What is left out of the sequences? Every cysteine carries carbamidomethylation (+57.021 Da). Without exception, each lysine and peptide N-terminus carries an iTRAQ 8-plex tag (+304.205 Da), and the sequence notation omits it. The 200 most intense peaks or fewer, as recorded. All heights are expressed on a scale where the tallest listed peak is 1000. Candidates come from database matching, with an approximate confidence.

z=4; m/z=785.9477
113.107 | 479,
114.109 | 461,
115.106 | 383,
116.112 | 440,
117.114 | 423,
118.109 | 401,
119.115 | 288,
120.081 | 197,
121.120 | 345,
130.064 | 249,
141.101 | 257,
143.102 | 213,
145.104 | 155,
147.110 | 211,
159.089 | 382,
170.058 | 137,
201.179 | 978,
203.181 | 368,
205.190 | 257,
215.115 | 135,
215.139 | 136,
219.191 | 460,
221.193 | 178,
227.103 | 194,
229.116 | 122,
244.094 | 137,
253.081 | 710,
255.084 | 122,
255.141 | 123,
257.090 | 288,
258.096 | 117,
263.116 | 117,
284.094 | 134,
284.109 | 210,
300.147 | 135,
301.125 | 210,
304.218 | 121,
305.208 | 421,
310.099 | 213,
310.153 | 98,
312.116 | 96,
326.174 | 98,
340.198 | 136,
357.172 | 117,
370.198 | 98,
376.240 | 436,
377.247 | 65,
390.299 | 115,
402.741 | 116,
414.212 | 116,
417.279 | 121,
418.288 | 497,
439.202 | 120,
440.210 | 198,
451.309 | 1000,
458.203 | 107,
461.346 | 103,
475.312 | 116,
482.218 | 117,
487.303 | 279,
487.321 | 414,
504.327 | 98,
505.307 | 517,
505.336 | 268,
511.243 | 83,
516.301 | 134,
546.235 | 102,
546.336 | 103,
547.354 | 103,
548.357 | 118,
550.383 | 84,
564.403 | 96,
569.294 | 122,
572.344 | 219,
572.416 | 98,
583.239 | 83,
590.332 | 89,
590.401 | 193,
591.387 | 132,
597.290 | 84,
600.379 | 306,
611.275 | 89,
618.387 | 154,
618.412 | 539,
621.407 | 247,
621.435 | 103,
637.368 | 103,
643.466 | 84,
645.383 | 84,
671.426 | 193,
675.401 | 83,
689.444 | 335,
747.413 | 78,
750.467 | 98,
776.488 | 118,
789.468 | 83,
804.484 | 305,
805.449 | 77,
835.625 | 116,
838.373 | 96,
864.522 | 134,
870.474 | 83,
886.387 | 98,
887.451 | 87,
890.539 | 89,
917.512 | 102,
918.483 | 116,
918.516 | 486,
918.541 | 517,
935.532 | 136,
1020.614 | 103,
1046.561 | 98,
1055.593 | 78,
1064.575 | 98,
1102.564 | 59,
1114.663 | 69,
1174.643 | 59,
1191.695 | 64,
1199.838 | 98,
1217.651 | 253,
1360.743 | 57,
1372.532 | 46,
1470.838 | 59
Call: LSIWNIADIADKQEANEGLK, secure
Monoisotopic mass: 3139.7645 Da; Mass error: -0.9 ppm; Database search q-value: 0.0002; From protein: WD repeat-containing protein 7 (Wdr7, Q9ERH3); Position in protein: 353-372; Species: Rattus norvegicus; Stretches of unproven order: L1-S2, A7-Q13
Matched peaks:
| m/z | ion |
|---|---|
| 451.31 | y1 |
| 564.40 | y2 |
| 621.44 | y3 |
| 750.47 | y4 |
| 864.52 | y5 |
| 935.53 | y6 |
| 1064.58 | y7 |
| 1055.59 | y14++ |
| 505.34 | b2 |
| 618.41 | b3 |
| 804.48 | b4 |
| 918.54 | b5 |
| 918.52 | y6-NH3 |
| 1046.56 | y7-H2O |
| 1174.64 | y8-H2O |
| 487.32 | b2-H2O |
| 390.30 | a1 |
| 890.54 | a5 |
| 414.21 | internal IWN |
| 159.09 | W immonium |
| 113.11 | reporter |
| 114.11 | reporter |
| 115.11 | reporter |
| 116.11 | reporter |
| 117.11 | reporter |
| 118.11 | reporter |
| 119.12 | reporter |
| 121.12 | reporter |

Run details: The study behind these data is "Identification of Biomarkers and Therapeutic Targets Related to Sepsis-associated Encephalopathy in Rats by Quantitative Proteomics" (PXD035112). The material is from Rattus norvegicus. The sample: strain: Sprague-Dawley; material: whole brain tissue; time: 24 h after surgery; mixed groups: cecal ligation and puncture sepsis and sham surgery. Protease for the digest: trypsin. Instrument for these spectra: TripleTOF 5600.